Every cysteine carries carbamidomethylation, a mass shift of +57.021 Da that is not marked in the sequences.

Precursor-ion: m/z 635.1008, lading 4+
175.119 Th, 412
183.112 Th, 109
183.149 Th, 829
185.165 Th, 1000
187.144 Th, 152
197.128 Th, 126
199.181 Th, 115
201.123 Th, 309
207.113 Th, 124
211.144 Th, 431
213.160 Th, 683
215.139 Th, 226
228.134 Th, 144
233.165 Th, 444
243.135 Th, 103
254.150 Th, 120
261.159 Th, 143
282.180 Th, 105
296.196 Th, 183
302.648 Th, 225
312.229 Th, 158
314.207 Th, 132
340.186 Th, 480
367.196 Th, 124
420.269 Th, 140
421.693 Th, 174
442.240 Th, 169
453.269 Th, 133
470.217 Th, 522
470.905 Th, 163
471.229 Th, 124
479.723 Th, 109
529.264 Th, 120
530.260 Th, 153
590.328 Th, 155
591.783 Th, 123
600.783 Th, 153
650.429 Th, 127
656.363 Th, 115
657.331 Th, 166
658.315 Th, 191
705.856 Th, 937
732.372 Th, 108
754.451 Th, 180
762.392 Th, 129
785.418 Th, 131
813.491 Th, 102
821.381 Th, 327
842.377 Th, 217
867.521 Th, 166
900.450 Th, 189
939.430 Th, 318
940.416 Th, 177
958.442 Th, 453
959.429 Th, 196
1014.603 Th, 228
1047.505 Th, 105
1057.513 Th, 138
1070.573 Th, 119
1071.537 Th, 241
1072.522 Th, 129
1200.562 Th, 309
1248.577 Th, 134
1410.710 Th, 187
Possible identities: {"KKEPIASIFIPIEIHYQYGYK": 0.99}
Theoretical neutral mass: 2536.3730 Da; Mass error: +0.4 ppm; Share of listed intensity explained: 35%; Bonds covered: 12 of 20; Source protein: Glycoside hydrolase subgroup catalytic core (EmuJ_000059500, A0A087VXG1); Location: 447-467; Species: Echinococcus multilocularis; Observed mass: 2536.374 Da; Residues the ladder does not order: K1-S7, G19-K21
Fragment ions: 367.196 -> y3; 530.260 -> y4; 658.315 -> y5; 821.381 -> y6; 958.442 -> y7; 479.723 -> y7++; 1071.537 -> y8; 1200.562 -> y9; 600.783 -> y9++; 657.331 -> y10++; 1410.710 -> y11; 705.856 -> y11++; 470.905 -> y11+++; 762.392 -> y12++; 754.451 -> b7; 867.521 -> b8; 1014.603 -> b9; 591.783 -> y9-H2O++; 282.180 -> int. PIA; 340.186 -> int. EPI; 453.269 -> int. IPIE; 590.328 -> int. PIEIH
Looks chimeric with: VIVLTESNFDETISAHK [z=3] - 213.160 -> b2; 312.229 -> b3; 442.240 -> y4; 785.418 -> y7; 1047.505 -> y9; 1248.577 -> y11

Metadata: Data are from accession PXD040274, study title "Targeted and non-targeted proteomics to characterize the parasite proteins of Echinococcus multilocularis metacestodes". Sample from Echinococcus multilocularis. The sample: material: metacestode vesicle tissue; method: nanoLC C18, Q Exactive, data-dependent label-free. Peptides were produced with trypsin as the protease. Fragmentation used: HCD.